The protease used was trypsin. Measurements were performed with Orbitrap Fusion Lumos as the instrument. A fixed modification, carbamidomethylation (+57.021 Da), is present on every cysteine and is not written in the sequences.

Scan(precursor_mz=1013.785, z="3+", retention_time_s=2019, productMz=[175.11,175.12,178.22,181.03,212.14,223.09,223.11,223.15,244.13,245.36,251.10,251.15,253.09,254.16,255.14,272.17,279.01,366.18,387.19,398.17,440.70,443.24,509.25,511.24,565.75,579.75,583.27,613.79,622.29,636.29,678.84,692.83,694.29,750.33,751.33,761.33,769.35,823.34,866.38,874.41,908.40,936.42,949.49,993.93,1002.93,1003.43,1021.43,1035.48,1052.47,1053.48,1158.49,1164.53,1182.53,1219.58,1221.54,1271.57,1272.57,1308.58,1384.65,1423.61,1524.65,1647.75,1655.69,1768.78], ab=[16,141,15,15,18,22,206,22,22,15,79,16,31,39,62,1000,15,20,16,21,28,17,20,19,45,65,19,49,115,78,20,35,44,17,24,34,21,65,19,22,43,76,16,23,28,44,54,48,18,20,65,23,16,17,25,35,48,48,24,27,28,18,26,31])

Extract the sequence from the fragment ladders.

Precursor neutral mass is 3038.333 Da (m/z 1013.785, charge state 3+).

From a start of water plus a proton (19.018), the y ions read from the C-terminal end:
y1 175.12: +156.10 = R
y2 272.17: +97.05 = P
y3 387.19: +115.02 = D
y5 694.29: +307.10 = a gap that could be C(+57.02) + F
y6 823.34: +129.05 = E
y7 936.42: +113.08 = L/I
y8 1035.48: +99.06 = V
y9 1164.53: +129.05 = E
y10 1221.54: +57.01 = G
y11 1308.58: +87.04 = S
y12 1423.61: +115.03 = D
y13 1524.65: +101.04 = T
y14 1655.69: +131.04 = M
y15 1768.78: +113.09 = L/I
How far from the last y ion to MH+? 1270.56 = residues left unassigned

b series from the N-terminal end, starting value H+ (1.007):
b2 251.10: +250.09 = a gap that could be S + Y
b3 398.17: +147.07 = F
b ion 769.35: +371.18 = residues left unassigned
b ion 1021.43: +252.08 = a gap that could be D + H
b ion 1158.49: +137.06 = H
b ion 1271.57: +113.08 = L/I
b ion 1384.65: +113.08 = L/I

Together the steps give <250.09>F<371.18><252.08>HLLMTDSGEVLE<307.10>DPR, with each open stretch written as its mass. I and L are not distinguished.

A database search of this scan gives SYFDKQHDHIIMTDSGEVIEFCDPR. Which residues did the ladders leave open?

SY accounts for the 250.09 gap (calc. 250.095).
DKQ accounts for the 371.18 gap (calc. 371.180).
HD accounts for the 252.08 gap (calc. 252.086).
FC[Carbamidomethyl] accounts for the 307.10 gap (calc. 307.099).
Whole peptide: calculated 3038.354 Da, measured 3038.333.

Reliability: 0.99
Annotation: 175.12 y1 +R, 272.17 y2 +P, 387.19 y3 +D, 694.29 y5 +FC, 823.34 y6 +E, 936.42 y7 +I, 1035.48 y8 +V, 1164.53 y9 +E, 1221.54 y10 +G, 1308.58 y11 +S, 1423.61 y12 +D, 1524.65 y13 +T, 1655.69 y14 +M, 1768.78 y15 +I, 251.10 b2 +SY, 398.17 b3 +F, 769.35 b6 +DKQ, 1021.43 b8 +HD, 1158.49 b9 +H, 579.75 b9^2+, 1271.57 b10 +I, 636.29 b10^2+, 1384.65 b11 +I, 692.83 b11^2+, 866.38 b14^2+ +MTD, 1002.93 b17^2+ +SGE, 1052.47 b18^2+ +V, 254.16 y2-18, 255.14 y2-17, 509.25 y8-18^2+, 751.33 b6-18, 993.93 b17-18^2+, 223.11 a2, 223.15 int(HI-28), 244.13 int(DK), 251.15 int(HI), 253.09 int(HD), 366.18 int(DHI), 1003.43 b17^2+ isotope, 1272.57 b10 isotope